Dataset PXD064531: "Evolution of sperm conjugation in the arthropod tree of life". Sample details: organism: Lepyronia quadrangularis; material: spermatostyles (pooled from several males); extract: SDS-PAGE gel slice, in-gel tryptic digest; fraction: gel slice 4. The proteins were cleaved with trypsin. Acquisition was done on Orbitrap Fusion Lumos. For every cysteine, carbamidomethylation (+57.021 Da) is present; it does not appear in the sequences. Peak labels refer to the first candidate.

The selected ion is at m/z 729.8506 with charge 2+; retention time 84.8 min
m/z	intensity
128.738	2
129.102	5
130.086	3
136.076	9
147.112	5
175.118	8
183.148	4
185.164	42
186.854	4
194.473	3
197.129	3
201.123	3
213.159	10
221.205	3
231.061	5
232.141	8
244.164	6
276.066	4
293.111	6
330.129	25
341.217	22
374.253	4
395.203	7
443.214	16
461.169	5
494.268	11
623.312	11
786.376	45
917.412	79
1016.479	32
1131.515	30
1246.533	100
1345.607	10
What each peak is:
mz,ion
175.118,y1+
232.141,y2+
395.203,y3+
494.268,y4+
623.312,y5+
786.376,y6+
917.412,y7+
1016.479,y8+
1131.515,y9+
1246.533,y10+
1345.607,y11+
213.159,b2+
443.214,b4+
185.164,a2+
231.061,internal DD
293.111,internal YE
330.129,internal VDD
461.169,internal DDVM
136.076,imm. Y
Peptide matches:
  LVDDVMYEVYGR (confidence 0.99)
Elemental formula: C65H99N15O21S
Precursor error: +0.4 ppm
Share of listed intensity explained: 87%
Backbone bonds with an ion: 11 of 11
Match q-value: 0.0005
Stretches of unproven order: none